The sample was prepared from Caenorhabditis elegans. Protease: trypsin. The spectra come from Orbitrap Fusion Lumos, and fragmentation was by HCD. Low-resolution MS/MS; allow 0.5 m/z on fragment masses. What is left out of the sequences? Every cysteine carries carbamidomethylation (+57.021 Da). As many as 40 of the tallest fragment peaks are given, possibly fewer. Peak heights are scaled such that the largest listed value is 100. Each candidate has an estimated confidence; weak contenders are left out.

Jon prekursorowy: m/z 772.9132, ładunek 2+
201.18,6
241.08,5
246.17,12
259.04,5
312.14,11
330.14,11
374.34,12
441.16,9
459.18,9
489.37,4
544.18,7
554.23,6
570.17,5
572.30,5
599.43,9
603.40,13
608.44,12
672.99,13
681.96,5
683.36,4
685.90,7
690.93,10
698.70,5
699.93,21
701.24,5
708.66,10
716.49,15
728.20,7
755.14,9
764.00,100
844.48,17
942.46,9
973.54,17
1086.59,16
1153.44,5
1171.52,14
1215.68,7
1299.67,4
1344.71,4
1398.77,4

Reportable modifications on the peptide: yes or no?
No reportable modification.

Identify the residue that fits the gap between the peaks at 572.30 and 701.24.
The step is 128.94; glutamate (E) has residue mass 129.04 and matches it.

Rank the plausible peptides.
EAEELEKINDKVK, 99%

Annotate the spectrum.
m/z 246.17: y2
m/z 374.34: y3
m/z 489.37: y4
m/z 603.40: y5
m/z 716.49: y6
m/z 844.48: y7
m/z 973.54: y8
m/z 1086.59: y9
m/z 1215.68: y10
m/z 608.44: y10++
m/z 1344.71: y11
m/z 672.99: y11++
m/z 708.66: y12++
m/z 201.18: b2
m/z 330.14: b3
m/z 459.18: b4
m/z 572.30: b5
m/z 701.24: b6
m/z 942.46: b8
m/z 1171.52: b10
m/z 1299.67: b11
m/z 599.43: y10-H2O++
m/z 312.14: b3-H2O
m/z 441.16: b4-H2O
m/z 554.23: b5-H2O
m/z 683.36: b6-H2O
m/z 1153.44: b10-H2O
m/z 544.18: a5
m/z 764.00: precursor-H2O++

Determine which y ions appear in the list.
y2, y3, y4, y5, y6, y7, y8, y9, y10, y11 and y12.

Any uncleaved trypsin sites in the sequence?
Yes: after K7 and K11 (2 in all).

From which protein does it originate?
Myosin-4 (unc-54, P02566), residues 854 to 866.

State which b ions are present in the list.
b2, b3, b4, b5, b6, b8, b10 and b11.